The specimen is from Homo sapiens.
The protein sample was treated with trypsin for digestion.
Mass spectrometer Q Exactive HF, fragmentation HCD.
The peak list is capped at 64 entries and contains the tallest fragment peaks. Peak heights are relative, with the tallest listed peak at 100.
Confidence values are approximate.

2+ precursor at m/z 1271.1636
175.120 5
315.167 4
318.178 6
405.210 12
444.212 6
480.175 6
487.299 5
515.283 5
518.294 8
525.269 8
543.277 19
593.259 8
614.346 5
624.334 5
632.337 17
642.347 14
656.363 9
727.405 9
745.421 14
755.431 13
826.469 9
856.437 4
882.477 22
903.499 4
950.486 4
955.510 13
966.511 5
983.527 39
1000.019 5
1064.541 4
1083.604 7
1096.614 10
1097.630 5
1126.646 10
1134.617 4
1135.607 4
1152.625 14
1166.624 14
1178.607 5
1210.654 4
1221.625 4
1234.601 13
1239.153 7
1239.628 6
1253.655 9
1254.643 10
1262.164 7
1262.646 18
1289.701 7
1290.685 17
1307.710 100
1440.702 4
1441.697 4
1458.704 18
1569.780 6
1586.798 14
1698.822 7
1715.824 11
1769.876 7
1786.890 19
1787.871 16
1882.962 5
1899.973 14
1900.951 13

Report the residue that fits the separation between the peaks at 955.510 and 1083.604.
A gap of 128.094 fits lysine (K), residue mass 128.095.

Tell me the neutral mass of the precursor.
The neutral mass is 2540.313 Da, from (m/z − 1.00728) × 2.

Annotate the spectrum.
315.167 int NLS, 318.178 y3, 405.210 y4, 480.175 int AEKC[+47.9847], 515.283 a6, 518.294 y5, 525.269 b6-H2O, 543.277 b6, 624.334 b7-H2O, 632.337 y6, 642.347 b7, 727.405 y7-H2O, 745.421 y7, 755.431 b8, 826.469 b9, 882.477 y8, 950.486 y17++, 955.510 b10, 966.511 y9-NH3, 983.527 y9, 1000.019 y18++, 1064.541 y19++, 1083.604 b11, 1096.614 y10, 1210.654 y11, 1221.625 y23++, 1234.601 b12, 1262.646 prec-NH3++, 1289.701 y12-H2O, 1290.685 y12-NH3, 1307.710 y12, 1440.702 y13-H2O, 1441.697 y13-H2O 13C, 1458.704 y13, 1569.780 y14-NH3, 1586.798 y14, 1698.822 y15-NH3, 1786.890 y16, 1899.973 y17

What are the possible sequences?
VSGGLEVLAEKC[+47.9847]PNLTHLNLSGNK
Certainty: good, 90%
Other contenders: none

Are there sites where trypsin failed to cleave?
Missed cleavage count: 1; located after K11.

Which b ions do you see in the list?
b6, b7, b8, b9, b10, b11 and b12.

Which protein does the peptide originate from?
Acidic leucine-rich nuclear phosphoprotein 32 family member A (ANP32A, P39687), residues 76 to 99.

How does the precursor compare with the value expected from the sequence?
Error +8.7 ppm vs. calculated m/z 1271.1525.